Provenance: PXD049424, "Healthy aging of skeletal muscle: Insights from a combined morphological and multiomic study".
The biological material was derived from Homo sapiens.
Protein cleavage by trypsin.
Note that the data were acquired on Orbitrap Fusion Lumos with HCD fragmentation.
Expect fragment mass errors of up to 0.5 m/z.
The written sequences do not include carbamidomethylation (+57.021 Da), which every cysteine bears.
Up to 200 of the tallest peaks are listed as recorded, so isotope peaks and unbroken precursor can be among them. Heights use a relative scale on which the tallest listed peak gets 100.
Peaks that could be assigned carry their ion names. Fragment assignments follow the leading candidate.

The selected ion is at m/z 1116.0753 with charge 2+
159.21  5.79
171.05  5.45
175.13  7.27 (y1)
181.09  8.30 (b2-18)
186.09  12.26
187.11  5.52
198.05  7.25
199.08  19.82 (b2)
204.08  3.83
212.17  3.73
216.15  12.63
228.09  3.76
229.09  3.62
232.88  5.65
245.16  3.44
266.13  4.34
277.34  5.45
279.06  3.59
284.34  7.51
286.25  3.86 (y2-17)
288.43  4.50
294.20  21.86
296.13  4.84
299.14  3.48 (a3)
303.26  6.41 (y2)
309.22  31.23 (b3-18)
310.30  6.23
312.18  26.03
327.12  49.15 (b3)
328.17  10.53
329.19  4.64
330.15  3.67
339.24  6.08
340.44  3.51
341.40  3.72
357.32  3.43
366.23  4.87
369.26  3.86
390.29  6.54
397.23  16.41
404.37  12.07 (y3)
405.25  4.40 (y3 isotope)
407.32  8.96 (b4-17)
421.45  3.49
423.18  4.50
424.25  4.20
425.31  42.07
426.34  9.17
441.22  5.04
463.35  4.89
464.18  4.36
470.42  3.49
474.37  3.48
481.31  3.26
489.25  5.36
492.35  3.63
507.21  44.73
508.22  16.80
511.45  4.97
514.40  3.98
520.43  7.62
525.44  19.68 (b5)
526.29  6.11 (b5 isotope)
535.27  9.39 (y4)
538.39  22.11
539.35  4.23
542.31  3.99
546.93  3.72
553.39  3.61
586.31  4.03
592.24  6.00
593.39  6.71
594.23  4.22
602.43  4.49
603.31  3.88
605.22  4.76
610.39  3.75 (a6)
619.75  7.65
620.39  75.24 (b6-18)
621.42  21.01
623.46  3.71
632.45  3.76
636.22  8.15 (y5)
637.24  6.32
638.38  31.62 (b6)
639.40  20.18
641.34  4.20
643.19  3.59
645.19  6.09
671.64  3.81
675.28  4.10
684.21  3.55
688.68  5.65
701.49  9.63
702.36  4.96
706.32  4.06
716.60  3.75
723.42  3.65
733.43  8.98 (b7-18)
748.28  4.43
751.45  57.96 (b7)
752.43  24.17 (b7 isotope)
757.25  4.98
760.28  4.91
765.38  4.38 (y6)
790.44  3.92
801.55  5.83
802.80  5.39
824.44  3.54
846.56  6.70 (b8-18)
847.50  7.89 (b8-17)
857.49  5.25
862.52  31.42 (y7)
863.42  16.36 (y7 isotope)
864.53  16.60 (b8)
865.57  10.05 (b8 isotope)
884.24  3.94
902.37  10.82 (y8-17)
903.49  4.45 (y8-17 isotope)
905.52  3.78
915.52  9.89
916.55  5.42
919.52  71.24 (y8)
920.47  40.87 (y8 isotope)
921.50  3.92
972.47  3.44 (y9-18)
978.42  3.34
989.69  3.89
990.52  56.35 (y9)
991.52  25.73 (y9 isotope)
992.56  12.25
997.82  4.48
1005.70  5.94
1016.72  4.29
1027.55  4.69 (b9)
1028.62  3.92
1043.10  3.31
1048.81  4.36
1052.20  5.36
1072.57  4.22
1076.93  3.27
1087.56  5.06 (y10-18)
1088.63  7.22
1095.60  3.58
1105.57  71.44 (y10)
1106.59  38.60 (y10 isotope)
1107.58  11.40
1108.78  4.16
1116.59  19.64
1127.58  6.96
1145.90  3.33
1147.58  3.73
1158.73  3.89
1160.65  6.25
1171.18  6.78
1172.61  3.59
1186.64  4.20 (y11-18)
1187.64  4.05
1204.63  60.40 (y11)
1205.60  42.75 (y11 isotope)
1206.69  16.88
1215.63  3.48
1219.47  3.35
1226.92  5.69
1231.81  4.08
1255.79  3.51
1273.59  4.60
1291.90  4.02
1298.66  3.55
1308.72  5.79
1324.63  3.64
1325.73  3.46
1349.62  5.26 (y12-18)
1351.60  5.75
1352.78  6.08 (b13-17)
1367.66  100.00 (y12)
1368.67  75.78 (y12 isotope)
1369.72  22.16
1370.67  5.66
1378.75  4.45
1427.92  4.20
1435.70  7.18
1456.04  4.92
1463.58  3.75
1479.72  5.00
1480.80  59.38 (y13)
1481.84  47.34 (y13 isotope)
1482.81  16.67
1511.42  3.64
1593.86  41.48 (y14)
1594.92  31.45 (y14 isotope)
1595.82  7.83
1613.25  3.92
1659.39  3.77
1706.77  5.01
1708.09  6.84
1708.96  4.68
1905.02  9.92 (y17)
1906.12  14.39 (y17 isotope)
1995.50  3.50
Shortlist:
- [Formyl]-IGQPTLLLYVDAGPETMTQR	60%
- something unlisted	40%
Precursor neutral mass: 2230.136 Da